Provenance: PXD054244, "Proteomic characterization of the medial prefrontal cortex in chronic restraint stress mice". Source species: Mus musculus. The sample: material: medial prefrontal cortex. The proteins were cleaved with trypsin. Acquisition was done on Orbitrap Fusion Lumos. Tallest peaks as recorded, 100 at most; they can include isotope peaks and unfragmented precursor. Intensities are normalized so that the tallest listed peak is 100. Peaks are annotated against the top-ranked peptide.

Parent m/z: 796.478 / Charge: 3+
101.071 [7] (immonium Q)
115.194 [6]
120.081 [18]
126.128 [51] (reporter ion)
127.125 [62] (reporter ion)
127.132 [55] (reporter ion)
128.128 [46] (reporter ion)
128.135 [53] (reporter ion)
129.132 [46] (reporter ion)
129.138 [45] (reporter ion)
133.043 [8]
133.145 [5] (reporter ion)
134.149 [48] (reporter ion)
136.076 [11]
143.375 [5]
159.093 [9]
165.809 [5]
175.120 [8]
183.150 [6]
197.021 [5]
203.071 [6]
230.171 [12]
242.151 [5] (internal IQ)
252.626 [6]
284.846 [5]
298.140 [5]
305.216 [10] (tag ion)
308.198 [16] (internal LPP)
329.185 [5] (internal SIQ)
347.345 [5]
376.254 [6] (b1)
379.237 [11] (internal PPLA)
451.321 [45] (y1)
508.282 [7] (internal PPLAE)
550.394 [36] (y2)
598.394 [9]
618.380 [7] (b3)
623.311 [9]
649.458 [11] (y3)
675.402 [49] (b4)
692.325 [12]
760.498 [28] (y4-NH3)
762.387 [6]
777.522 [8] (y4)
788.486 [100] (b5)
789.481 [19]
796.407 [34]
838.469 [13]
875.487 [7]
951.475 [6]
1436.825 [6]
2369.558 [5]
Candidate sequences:
* (+304.21)-AELGLPPLAEDSIQVVK(+304.21) [99%]
PTMs: a TMTpro tag on the N-terminus and a TMTpro tag on K17
Intensity explained: 76%
Protein match: Striatin-interacting proteins 2 (Strip2, Q8C9H6)
Residues: 306-322
Protein's organism: Mus musculus
Precursor neutral mass: 2386.412 Da
Residues whose order the peaks leave open: E2-L3, P6-I13